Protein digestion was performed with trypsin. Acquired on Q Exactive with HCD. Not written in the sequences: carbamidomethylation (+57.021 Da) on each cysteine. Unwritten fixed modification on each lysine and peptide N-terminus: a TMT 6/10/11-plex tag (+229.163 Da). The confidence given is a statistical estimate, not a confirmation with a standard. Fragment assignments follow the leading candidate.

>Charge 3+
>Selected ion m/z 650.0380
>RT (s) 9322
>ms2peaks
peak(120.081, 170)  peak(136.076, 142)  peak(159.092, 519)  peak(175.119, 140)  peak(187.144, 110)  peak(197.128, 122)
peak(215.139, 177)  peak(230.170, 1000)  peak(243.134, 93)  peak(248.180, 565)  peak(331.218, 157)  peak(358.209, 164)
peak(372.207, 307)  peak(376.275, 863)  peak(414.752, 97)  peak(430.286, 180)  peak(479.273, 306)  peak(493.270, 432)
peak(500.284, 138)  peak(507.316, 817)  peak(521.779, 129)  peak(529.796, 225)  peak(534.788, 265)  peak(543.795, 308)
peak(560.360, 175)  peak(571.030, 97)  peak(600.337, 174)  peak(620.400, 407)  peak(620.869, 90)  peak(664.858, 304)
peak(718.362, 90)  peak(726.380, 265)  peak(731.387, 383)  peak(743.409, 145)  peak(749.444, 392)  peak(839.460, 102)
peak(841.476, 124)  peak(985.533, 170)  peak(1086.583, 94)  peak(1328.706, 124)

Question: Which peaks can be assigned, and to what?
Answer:
  376.275 y(1)
  507.316 y(2)
  620.400 y(3)
  749.444 y(4)
  743.409 b(4)
  372.207 b(4)²⁺
  985.533 b(6)
  493.270 b(6)²⁺
  1086.583 b(7)
  543.795 b(7)²⁺
  600.337 b(8)²⁺
  1328.706 b(9)
  664.858 b(9)²⁺
  500.284 b(2)-NH3
  726.380 b(4)-NH3
  839.460 b(5)-NH3
  534.788 b(7)-H2O²⁺
  187.144 TL-CO internal
  197.128 TL-H2O internal
  215.139 TL internal
  243.134 EL internal
  230.170 intact tag

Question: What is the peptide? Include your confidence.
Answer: RMPELETLEIMK [confident, 99%]

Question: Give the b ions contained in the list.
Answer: b4, b6, b7, b8 and b9.

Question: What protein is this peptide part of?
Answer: Pyruvate dehydrogenase phosphatase regulatory subunit, mitochondrial (PDPR, Q8NCN5), residues 342 to 353.

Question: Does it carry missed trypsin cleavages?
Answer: Cleavage did not occur after R1; the total is 1.